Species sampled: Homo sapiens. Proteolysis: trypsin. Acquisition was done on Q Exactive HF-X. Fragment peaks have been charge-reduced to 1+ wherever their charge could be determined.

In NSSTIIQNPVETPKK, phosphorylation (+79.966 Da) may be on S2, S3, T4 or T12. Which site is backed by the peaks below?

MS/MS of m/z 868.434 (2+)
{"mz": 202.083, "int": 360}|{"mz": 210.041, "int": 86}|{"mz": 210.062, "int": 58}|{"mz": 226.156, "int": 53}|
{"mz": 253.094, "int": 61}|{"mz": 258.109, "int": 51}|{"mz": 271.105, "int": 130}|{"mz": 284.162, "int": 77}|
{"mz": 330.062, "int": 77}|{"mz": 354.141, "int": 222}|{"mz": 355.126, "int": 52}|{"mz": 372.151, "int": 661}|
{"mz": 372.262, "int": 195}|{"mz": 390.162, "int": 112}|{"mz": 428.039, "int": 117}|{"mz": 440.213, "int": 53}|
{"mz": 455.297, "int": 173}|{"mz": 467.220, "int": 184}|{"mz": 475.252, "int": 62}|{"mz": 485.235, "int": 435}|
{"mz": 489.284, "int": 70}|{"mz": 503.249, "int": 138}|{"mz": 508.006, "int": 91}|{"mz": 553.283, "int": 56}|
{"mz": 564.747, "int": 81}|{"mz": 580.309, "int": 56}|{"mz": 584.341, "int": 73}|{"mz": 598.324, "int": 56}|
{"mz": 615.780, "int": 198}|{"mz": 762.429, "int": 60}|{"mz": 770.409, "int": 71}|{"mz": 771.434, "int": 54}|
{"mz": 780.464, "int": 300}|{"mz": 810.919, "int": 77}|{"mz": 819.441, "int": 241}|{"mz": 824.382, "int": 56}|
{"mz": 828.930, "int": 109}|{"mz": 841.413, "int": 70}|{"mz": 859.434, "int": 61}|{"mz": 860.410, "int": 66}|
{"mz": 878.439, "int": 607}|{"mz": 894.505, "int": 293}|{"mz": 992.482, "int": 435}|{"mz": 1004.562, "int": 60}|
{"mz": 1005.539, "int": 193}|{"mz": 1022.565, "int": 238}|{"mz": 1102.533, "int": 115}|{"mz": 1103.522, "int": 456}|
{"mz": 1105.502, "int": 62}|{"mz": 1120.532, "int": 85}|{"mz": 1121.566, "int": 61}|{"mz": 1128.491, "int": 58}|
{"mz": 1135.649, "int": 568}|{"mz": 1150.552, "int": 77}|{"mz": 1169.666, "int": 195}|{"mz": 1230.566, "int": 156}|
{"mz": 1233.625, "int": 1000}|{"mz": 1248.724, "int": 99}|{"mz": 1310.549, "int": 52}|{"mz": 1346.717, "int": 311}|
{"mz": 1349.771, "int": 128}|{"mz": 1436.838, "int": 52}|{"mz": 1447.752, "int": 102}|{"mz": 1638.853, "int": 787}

Localized to T12: NSSTIIQNPVET(ph)PKK. It is T12, and not T4, that fits y7 at 878.439, y8 at 992.482 and y10 at 1233.625. The fragment evidence, y7 at 878.439, y8 at 992.482 and y10 at 1233.625, agrees with T12 but not with S3. T12, not S2, is consistent with y7 at 878.439, y8 at 992.482 and y10 at 1233.625.

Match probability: 0.99
Peak annotations:
- 1233.625: y10
- 372.151: b4-H2O
- 878.439: y7
- 1135.649: y10-H3PO4
- 1103.522: y9-NH3
- 485.235: b5-H2O
- 992.482: y8
- 202.083: b2
- 1346.717: y11
- 780.464: y7-H3PO4
- 894.505: y8-H3PO4
- 819.441: prec-H3PO4++
- 1022.565: y9-H3PO4
- 372.262: y3
- 455.297: y4-H3PO4
- 503.249: b5
- 271.105: b3-H2O
- 1349.771: y12-H3PO4
- 1102.533: y9-H2O
- 390.162: b4
- 1447.752: y12
- 1248.724: y11-H3PO4
- 1120.532: y9
- 584.341: y5-H3PO4
- 841.413: b8-NH3
- 475.252: a5
- 859.434: prec-H2O++
- 762.429: y14-H3PO4++
- 598.324: b6-H2O
- 553.283: y4
- 440.213: internal NPVE
- 226.156: internal PK
- 1436.838: y13-H3PO4